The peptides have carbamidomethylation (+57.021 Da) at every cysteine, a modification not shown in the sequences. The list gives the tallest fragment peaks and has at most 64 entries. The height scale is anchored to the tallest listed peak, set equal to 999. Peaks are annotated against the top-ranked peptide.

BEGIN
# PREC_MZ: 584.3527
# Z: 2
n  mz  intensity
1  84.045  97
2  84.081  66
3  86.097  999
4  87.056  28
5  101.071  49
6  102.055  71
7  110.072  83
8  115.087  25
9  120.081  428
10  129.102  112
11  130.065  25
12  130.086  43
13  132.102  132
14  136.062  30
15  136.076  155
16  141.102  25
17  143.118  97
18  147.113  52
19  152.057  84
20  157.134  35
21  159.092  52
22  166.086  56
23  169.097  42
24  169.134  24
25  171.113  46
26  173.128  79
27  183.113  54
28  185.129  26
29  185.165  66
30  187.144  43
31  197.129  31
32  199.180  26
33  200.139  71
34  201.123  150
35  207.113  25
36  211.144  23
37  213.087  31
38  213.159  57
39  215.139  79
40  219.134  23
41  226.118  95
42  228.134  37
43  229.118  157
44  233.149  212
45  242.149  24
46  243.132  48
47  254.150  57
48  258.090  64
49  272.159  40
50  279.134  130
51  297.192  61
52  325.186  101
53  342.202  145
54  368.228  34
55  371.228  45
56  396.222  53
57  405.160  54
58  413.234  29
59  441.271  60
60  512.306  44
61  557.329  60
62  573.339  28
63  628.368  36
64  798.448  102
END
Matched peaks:
84.045,imm. E-H2O
86.097,imm. L/I
102.055,imm. E
132.102,y1
201.123,a2
215.139,y2-H2O
226.118,internal-PAG
228.134,internal-AGV
229.118,b2
233.149,y2
325.186,internal-PAGV
342.202,b3
371.228,y4-H2O
441.271,b4
557.329,y6
628.368,y7
Best hit: VELVVAPAGVTL
Confidence: 99%
Next best: none close
Chemical formula: C54H94N12O16 | Bond coverage: 7 of 11 | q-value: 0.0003 | Organism: Mus musculus | Measured neutral mass: 1166.691 Da | Order not fixed by the main ion series: V1-E2, P7-V10

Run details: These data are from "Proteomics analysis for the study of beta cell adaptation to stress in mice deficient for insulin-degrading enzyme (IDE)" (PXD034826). Sample origin: Mus musculus. For digestion, trypsin was used. MS/MS acquired on timsTOF. The software merged each recognised isotope cluster into one peak at charge 1.